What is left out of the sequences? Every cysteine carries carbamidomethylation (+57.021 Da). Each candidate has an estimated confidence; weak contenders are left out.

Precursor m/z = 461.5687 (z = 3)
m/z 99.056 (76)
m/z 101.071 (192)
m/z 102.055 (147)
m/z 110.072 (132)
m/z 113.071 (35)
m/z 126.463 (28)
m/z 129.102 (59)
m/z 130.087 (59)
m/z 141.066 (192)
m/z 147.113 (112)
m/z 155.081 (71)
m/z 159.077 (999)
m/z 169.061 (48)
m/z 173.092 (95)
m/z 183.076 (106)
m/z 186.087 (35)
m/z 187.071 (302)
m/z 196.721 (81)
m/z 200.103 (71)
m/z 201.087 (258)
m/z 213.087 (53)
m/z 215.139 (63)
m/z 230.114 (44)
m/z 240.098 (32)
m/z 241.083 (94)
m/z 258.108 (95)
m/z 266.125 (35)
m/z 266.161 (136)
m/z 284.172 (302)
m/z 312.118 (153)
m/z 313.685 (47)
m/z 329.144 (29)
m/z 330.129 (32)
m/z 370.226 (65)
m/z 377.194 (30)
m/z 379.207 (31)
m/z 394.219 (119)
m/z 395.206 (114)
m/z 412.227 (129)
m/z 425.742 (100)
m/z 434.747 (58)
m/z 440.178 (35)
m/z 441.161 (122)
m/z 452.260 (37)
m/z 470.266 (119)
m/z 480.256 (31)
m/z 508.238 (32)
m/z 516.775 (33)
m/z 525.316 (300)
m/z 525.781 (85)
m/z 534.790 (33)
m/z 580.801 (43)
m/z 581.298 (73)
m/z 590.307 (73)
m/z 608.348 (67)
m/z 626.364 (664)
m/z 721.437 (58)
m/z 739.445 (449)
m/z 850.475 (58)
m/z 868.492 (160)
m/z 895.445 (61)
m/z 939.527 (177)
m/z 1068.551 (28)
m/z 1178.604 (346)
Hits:
1) DAQEAELTLQHK: 0.99
Molecular formula: C58H95N17O22 | Calculated mass: 1381.6838 Da | Share of listed intensity explained: 85% | From protein: Vacuolar protein sorting-associated protein 17 (SMACR_07366, A0A8S8ZS11) | Position in protein: 476-487 | Protein's organism: Sordaria macrospora
Assignments:
m/z 99.056 (76) "unknown"
m/z 101.071 (192) "Imm-Q"
m/z 102.055 (147) "Imm-E"
m/z 110.072 (132) "Imm-H"
m/z 113.071 (35) "unknown"
m/z 126.463 (28) "unknown"
m/z 129.102 (59) "y1-18"
m/z 130.087 (59) "y1-17"
m/z 141.066 (192) "unknown"
m/z 147.113 (112) "y1"
m/z 155.081 (71) "unknown"
m/z 159.077 (999) "a2"
m/z 169.061 (48) "b2-18"
m/z 173.092 (95) "int. EA-28"
m/z 183.076 (106) "int. EA-18"
m/z 186.087 (35) "unknown"
m/z 187.071 (302) "b2"
m/z 196.721 (81) "unknown"
m/z 200.103 (71) "int. AQ"
m/z 201.087 (258) "int. EA"
m/z 213.087 (53) "unknown"
m/z 215.139 (63) "int. LT"
m/z 230.114 (44) "int. QE-28"
m/z 240.098 (32) "int. QE-18"
m/z 241.083 (94) "unknown"
m/z 258.108 (95) "int. QE"
m/z 266.125 (35) "int. QH"
m/z 266.161 (136) "y2-18"
m/z 284.172 (302) "y2"
m/z 312.118 (153) "int. EAE-18"
m/z 313.685 (47) "y5(2+)"
m/z 329.144 (29) "int. AQE"
m/z 330.129 (32) "int. EAE"
m/z 370.226 (65) "y6(2+)"
m/z 377.194 (30) "unknown"
m/z 379.207 (31) "int. LQH"
m/z 394.219 (119) "y3-18"
m/z 395.206 (114) "y3-17"
m/z 412.227 (129) "y3"
m/z 425.742 (100) "y7-18(2+)"
m/z 434.747 (58) "y7(2+)"
m/z 440.178 (35) "unknown"
m/z 441.161 (122) "unknown"
m/z 452.260 (37) "unknown"
m/z 470.266 (119) "y8(2+)"
m/z 480.256 (31) "int. TLQH"
m/z 508.238 (32) "unknown"
m/z 516.775 (33) "unknown"
m/z 525.316 (300) "y4"
m/z 525.781 (85) "y9-18(2+)"
m/z 534.790 (33) "y9(2+)"
m/z 580.801 (43) "unknown"
m/z 581.298 (73) "unknown"
m/z 590.307 (73) "y10-17(2+)"
m/z 608.348 (67) "y5-18"
m/z 626.364 (664) "y5"
m/z 721.437 (58) "y6-18"
m/z 739.445 (449) "y6"
m/z 850.475 (58) "y7-18"
m/z 868.492 (160) "y7"
m/z 895.445 (61) "unknown"
m/z 939.527 (177) "y8"
m/z 1068.551 (28) "unknown"
m/z 1178.604 (346) "y10-18"

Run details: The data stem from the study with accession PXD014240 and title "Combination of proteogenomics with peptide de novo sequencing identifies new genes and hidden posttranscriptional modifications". Sample source (organism): Sordaria macrospora. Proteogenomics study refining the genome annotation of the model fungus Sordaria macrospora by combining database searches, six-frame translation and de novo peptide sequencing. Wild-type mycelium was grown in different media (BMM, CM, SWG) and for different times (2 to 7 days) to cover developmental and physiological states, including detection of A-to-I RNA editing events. Experimental condition: strain: R19027 (wild type); genotype: wild type; genome: PRJNA391581; material: mycelium; time: 7 days; medium: BMM liquid medium; method: trypsin digestion, pH 8. The protease here was trypsin.